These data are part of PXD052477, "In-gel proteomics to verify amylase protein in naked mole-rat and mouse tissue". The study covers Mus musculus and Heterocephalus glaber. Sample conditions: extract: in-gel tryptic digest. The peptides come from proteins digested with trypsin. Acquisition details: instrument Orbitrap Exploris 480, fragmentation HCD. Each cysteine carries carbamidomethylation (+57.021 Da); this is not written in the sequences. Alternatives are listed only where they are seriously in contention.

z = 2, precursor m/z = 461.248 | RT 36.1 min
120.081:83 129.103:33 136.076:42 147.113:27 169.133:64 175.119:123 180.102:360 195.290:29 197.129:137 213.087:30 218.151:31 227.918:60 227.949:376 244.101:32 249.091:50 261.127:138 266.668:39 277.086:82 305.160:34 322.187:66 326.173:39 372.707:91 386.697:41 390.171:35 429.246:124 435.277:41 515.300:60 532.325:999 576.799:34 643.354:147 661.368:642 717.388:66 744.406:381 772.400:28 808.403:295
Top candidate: IM(+15.99)EPLFR (confident, 99%)
Mods: oxidation on M2 | Chemical formula: C42H68N10O11S | Calculated mass: 920.4790 Da | Matched intensity: 72% | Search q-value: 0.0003 | Neutral mass: 920.481 Da | Residues whose order the peaks leave open: none
Interpreted peaks:
120.081 → imm F
175.119 → y1
197.129 → b2-CH4SO
249.091 → int(M(+15.99)E-CO)
261.127 → b2
266.668 → y4²⁺
277.086 → int(M(+15.99)E)
305.160 → y2-NH3
322.187 → y2
326.173 → b3-CH4SO
390.171 → b3
429.246 → precursor-CH4SO²⁺
435.277 → y3
515.300 → y4-NH3
532.325 → y4
643.354 → y5-H2O
661.368 → y5
744.406 → y6-CH4SO
808.403 → y6